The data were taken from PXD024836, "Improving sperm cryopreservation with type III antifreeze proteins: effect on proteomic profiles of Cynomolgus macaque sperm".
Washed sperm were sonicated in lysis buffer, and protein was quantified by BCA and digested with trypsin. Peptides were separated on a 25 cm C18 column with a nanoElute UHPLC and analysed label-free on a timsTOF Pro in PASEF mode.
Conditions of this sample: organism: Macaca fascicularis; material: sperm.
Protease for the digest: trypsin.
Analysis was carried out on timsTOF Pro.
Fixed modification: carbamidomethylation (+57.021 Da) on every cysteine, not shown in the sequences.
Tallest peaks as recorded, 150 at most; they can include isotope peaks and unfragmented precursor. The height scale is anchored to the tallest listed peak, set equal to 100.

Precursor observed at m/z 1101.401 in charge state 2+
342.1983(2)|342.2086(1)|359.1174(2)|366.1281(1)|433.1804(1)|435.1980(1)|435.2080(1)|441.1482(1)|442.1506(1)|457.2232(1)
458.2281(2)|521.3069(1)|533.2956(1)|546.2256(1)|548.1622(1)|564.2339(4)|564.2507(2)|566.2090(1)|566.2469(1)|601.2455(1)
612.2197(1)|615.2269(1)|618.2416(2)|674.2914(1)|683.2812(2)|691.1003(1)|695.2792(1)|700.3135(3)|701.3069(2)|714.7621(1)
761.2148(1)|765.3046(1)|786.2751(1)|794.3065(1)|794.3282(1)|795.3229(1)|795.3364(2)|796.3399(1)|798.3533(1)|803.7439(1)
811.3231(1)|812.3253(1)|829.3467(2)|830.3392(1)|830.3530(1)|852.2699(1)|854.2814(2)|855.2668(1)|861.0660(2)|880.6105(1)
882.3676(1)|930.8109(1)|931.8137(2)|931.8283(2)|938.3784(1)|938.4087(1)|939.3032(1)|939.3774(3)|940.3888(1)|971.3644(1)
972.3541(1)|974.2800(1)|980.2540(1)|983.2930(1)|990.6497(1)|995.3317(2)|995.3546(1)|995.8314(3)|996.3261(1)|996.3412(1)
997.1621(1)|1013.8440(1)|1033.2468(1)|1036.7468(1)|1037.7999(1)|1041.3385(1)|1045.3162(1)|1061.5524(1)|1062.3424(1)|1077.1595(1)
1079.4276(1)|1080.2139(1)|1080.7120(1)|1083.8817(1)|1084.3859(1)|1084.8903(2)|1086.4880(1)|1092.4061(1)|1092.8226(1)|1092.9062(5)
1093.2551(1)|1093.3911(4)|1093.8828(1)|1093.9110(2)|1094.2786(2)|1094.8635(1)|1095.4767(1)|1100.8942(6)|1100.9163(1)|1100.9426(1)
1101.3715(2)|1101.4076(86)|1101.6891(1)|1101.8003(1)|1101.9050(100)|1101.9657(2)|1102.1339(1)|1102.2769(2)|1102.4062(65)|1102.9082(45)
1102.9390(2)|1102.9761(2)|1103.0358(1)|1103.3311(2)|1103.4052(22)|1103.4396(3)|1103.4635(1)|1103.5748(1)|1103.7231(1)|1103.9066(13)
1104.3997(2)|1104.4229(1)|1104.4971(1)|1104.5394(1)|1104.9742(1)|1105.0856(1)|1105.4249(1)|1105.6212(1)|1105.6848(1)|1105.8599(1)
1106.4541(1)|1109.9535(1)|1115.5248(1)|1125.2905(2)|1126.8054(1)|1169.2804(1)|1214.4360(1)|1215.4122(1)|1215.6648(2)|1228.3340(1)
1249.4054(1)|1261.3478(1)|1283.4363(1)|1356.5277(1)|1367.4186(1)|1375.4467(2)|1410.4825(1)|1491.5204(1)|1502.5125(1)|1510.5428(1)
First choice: IVEDNEECDCGSTEECQK (confidence 0.99)
Mods: only the fixed ones; Explained intensity: 44%; Cleavages seen: 9 of 17; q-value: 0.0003
Ions assigned: 1101.9050 [precursor 2+ iso1]; 1101.4076 [precursor 2+]; 1092.9062 [precursor-NH3 2+]; 564.2339 [y4]; 700.3135 [b6]; 995.8314 [y16 2+ iso1]; 683.2812 [b6-NH3]; 995.3317 [y16 2+]; 342.1983 [b3]; 829.3467 [b7]; 359.1174 [int EDN]; 794.3282 [y6]; 812.3253 [b7-NH3]; 972.3541 [b8-NH3]; 996.3261 [y16 2+ iso2]; 435.1980 [y3]; 930.8109 [y15 2+]; 996.3412 [y16 2+ iso2]; 830.3530 [b7 iso1]; 1092.4061 [precursor-H2O 2+]; 457.2232 [b4]; 938.3784 [y8]; 546.2256 [y4-H2O]; 971.3644 [b8-H2O]; 1502.5125 [y12]; 1491.5204 [b13-H2O]